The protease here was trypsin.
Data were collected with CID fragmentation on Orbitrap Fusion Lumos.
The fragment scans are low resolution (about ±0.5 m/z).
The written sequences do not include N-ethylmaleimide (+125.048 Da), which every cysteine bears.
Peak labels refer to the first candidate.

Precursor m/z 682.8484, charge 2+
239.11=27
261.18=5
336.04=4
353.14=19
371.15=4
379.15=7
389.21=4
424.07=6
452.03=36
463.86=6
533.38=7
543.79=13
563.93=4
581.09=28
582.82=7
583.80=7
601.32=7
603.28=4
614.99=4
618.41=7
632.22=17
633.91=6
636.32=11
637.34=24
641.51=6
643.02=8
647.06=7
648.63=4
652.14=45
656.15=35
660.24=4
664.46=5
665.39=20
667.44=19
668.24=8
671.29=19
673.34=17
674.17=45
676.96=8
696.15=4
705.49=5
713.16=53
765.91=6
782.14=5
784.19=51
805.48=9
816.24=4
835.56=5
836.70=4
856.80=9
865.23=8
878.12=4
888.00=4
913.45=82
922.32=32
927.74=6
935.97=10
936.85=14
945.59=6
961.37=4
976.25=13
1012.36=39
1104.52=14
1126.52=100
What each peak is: b_2 239.11; y_2 261.18; b_3-NH3 336.04; b_3 353.14; y_3-H2O 371.15; y_3 389.21; a_4 424.07; b_4 452.03; b_5 581.09; y_11(2+) 632.22; b_6 652.14; parent-H2O(2+) 674.17; y_6-NH3 696.15; y_6 713.16; y_7 784.19; y_8 913.45; b_9 976.25; y_9 1012.36; b_10 1104.52; y_10 1126.52
Best hit: THNVEAPNLQNK
Assignment confidence: 0.99
Mods: none
Formula: C57H93N19O20
Monoisotopic mass: 1363.6844 Da
Mass error: -1.6 ppm
Explained intensity: 59%
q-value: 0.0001
Protein match: Chloride channel accessory 3B (Clca3b, E9PUL3)
Organism: Mus musculus
Precursor neutral mass: 1363.682 Da
Order taken from the database: P7-L9, N11-K12